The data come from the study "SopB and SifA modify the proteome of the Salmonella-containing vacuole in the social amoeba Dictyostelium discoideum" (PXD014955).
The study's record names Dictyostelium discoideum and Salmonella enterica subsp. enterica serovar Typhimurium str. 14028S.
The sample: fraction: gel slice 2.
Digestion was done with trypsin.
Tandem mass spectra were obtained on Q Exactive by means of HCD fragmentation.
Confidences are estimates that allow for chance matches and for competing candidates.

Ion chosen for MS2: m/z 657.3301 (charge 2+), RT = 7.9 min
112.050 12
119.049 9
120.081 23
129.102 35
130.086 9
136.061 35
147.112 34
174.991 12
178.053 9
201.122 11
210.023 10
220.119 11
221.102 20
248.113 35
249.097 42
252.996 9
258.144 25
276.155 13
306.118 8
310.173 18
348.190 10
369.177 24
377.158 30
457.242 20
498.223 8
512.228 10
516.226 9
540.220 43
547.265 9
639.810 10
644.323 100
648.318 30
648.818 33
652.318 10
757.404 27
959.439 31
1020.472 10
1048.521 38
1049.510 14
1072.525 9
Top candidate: QHGAYLPGVDEK - 0.99
Modified residues: none; Share of listed intensity explained: 66%; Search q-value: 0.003; Order not shown by the fragments: Q1-H2, G3-Y5, G8-D10
Peak identities:
147.112 y1 +K
276.155 y2 +E
547.265 y5 +GVD
644.323 y6 +P
757.404 y7 +L
1048.521 y10 +GAY
129.102 y1-H2O
130.086 y1-NH3
258.144 y2-H2O
248.113 b2-H2O
249.097 b2-NH3
306.118 b3-NH3
377.158 b4-NH3
540.220 b5-NH3
652.318 b6-H2O
1020.472 b10-H2O
648.318 p-H2O++
648.818 p-NH3++
348.190 internal AYL
369.177 internal PGVD